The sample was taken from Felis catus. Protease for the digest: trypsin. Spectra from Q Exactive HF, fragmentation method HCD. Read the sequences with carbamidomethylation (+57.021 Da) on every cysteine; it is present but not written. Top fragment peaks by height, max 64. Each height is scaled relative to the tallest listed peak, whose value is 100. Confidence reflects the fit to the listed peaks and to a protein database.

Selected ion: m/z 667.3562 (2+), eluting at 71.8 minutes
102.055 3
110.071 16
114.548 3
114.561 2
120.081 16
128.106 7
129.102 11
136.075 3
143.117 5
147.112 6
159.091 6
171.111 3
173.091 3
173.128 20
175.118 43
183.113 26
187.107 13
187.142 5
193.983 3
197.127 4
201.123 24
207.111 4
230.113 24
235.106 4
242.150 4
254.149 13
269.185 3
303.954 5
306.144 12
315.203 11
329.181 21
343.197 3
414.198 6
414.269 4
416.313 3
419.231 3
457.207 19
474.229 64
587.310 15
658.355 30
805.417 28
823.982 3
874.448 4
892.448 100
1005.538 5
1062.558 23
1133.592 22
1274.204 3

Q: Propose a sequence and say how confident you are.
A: VTAGISFAIPSDR (99%)

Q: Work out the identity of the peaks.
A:
| m/z | ion |
|---|---|
| 175.118 | y1 |
| 474.229 | y4 |
| 587.310 | y5 |
| 658.355 | y6 |
| 805.417 | y7 |
| 892.448 | y8 |
| 1005.538 | y9 |
| 1062.558 | y10 |
| 1133.592 | y11 |
| 201.123 | b2 |
| 329.181 | b4 |
| 457.207 | y4-NH3 |
| 874.448 | y8-H2O |
| 183.113 | b2-H2O |
| 254.149 | b3-H2O |
| 173.128 | a2 |
| 143.117 | int(GI-CO) |
| 171.111 | int(GI) |
| 173.091 | int(TA) |
| 207.111 | int(SF-CO) |
| 230.113 | int(TAG) |
| 235.106 | int(SF) |
| 242.150 | int(AGI) |
| 306.144 | int(SFA) |
| 343.197 | int(TAGI) |
| 419.231 | int(ISFA) |
| 120.081 | Imm-F |

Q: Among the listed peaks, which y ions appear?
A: y1, y4, y5, y6, y7, y8, y9, y10 and y11.

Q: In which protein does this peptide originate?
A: HtrA serine peptidase 4 (HTRA4, A0ABI7ZCC7), residues 338 to 350 (other genes whose proteins hold it: 2).

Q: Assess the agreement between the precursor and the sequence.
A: A theoretical m/z of 667.3592 puts the error at -4.4 ppm.

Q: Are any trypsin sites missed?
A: No.